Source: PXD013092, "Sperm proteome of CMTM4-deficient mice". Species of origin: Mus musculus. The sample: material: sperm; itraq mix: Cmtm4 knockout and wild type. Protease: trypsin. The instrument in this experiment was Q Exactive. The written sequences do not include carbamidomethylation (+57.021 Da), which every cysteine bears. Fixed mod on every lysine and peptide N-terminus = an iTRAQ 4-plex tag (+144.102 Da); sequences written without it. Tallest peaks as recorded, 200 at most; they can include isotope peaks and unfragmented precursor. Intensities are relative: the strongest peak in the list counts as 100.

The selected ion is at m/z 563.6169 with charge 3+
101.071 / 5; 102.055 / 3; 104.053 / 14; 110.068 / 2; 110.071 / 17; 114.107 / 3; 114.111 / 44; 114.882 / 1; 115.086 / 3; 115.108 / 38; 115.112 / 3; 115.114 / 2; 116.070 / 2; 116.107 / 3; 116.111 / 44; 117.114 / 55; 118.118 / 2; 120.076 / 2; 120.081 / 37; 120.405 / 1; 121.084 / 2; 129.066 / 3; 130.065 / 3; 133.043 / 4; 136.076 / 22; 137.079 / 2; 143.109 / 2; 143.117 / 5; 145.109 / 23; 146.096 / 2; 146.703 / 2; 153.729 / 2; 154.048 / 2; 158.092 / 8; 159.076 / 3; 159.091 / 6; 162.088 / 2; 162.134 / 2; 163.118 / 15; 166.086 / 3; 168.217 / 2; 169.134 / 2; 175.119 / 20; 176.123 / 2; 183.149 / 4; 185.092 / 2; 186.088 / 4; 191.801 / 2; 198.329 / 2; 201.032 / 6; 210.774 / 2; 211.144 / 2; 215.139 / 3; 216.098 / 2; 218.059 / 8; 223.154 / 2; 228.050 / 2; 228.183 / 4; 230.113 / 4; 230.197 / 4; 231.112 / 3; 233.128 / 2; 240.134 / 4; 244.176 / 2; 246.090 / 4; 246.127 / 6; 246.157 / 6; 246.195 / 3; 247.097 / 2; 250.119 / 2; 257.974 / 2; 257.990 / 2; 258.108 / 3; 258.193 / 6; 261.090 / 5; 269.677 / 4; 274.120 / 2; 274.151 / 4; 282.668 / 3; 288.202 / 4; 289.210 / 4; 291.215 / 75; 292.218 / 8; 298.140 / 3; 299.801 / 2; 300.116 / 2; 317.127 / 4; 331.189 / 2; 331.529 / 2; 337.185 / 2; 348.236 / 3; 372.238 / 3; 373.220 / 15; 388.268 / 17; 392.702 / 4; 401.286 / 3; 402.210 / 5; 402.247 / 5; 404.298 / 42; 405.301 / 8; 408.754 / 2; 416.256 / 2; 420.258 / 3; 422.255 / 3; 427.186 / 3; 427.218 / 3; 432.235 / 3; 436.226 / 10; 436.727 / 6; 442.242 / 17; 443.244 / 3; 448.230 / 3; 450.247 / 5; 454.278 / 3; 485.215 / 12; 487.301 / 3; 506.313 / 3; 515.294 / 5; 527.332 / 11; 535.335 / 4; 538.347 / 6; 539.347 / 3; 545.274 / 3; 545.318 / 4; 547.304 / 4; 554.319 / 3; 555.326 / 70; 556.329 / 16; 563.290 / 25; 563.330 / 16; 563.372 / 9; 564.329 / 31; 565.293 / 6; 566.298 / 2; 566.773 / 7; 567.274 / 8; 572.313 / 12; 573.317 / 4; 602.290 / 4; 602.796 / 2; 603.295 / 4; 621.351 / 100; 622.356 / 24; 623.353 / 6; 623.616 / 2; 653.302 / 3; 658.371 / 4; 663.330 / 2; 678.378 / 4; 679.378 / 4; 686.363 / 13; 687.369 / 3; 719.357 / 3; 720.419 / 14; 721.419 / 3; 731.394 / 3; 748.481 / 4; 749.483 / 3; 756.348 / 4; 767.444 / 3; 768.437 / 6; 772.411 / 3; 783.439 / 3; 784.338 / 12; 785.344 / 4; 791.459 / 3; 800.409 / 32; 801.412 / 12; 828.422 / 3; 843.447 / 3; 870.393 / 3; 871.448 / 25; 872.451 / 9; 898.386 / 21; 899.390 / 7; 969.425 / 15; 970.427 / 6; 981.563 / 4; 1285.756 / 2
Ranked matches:
- IDS[+79.9663]LMNAVGCLK, 0.99
Mods: phosphorylation on S3
Chemical formula: C63[13C]6H122N17[15N]2O23PS2
Calculated monoisotopic mass: 1687.8282 Da
Share of listed intensity explained: 58%
Cleavages seen: 10 of 11
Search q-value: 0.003
Neutral mass: 1687.829 Da
Residues whose order the peaks leave open: S3-L4
Fragment matches: y4 at 621.35; y1 at 291.22; b4-H3PO4 at 555.33; tag reporter at 117.11; tag reporter at 114.11; tag reporter at 116.11; y2 at 404.30; tag reporter at 115.11; b6-H3PO4 at 800.41; b7-H3PO4 at 871.45; y4 M+1 at 622.36; tag ion at 145.11; b6 at 898.39; b3-H3PO4 at 442.24; b4-H3PO4 M+1 at 556.33; b2 at 373.22; b7 at 969.43; y5 at 720.42; immonium M at 104.05; b5-H3PO4 at 686.36; b5 at 784.34; b6-H3PO4 M+1 at 801.41; b7-H3PO4 M+1 at 872.45; y1 M+1 at 292.22; internal-GC at 218.06; internal-NA-CO at 158.09; y2 M+1 at 405.30; b6 M+1 at 899.39; b1 at 258.19; b7 M+1 at 970.43; internal-CL-CO at 246.13; b5 M+1 at 785.34; internal-MN at 246.09; internal-MNA at 317.13; immonium C(cam) at 133.04; a1 at 230.20; a5 at 756.35; y3-NH3 at 547.30; internal-NA at 186.09; y6 at 791.46; b4 at 653.30; b5-H3PO4 M+1 at 687.37; tag reporter at 115.11; y3(2+) at 282.67; tag reporter at 116.11; tag reporter at 114.11; b3-H3PO4 M+1 at 443.24; a6 at 870.39; y5 M+1 at 721.42; internal-CL at 274.12; tag reporter at 115.11; tag reporter M+1 at 118.12